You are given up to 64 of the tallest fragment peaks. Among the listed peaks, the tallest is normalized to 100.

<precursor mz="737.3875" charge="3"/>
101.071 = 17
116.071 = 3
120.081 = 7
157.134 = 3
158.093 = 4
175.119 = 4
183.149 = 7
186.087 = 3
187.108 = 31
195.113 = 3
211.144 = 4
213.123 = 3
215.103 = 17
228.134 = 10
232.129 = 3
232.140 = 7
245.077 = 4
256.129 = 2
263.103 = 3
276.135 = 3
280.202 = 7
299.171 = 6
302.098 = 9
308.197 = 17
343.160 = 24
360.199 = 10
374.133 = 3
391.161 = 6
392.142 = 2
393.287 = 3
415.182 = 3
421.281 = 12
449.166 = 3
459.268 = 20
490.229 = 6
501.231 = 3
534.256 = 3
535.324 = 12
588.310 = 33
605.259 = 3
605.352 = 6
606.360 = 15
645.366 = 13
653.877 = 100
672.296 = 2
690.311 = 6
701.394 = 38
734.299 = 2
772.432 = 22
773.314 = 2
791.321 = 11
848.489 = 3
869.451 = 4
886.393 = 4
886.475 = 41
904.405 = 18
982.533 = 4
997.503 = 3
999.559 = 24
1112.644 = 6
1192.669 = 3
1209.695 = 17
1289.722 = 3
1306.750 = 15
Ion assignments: {"653.877": "y12^2+", "886.475": "y8", "701.394": "y6", "588.310": "y5", "187.108": "a2", "999.559": "y9", "343.160": "b3", "772.432": "y7", "459.268": "y4", "904.405": "b8", "101.071": "imm(Q)", "215.103": "b2", "1209.695": "y11", "308.197": "internal LPP", "1306.750": "y12", "606.360": "internal PPILNA", "645.366": "y12-NH3^2+", "535.324": "internal PPILN", "421.281": "internal LPPI", "791.321": "b7", "360.199": "y3", "228.134": "internal VQ", "302.098": "internal DEG", "232.140": "y2", "183.149": "internal LP-CO", "120.081": "imm(F)", "391.161": "internal QFD", "490.229": "b4", "605.352": "y11^2+", "1112.644": "y10", "299.171": "internal LNA", "211.144": "internal LP", "158.093": "y1-NH3", "982.533": "y9-NH3", "869.451": "y8-NH3", "245.077": "internal DE", "886.393": "b8-H2O", "175.119": "y1", "263.103": "internal FD", "415.182": "internal DEGL", "186.087": "internal NA", "276.135": "internal QF", "449.166": "internal FDEG", "374.133": "internal FDE-H2O", "605.259": "b5", "1289.722": "y12-NH3", "1192.669": "y11-NH3", "195.113": "internal PP", "773.314": "b7-H2O", "392.142": "internal FDE", "734.299": "b6"}
Assignment: DVQFDEGLPPILNALEVQGR [0.99]
Error: +1.3 ppm
Intensity explained: 93%
From protein: ATP synthase F(1) complex subunit beta, mitochondrial (ATP5F1B, P06576)
Residues: 72-91
Species: Homo sapiens
Order not fixed by the main ion series: D1-V2

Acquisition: The sample originates from Homo sapiens. Experimental condition: material: saliva; clinical group: healthy; fraction: 7. Fragmentation method: HCD.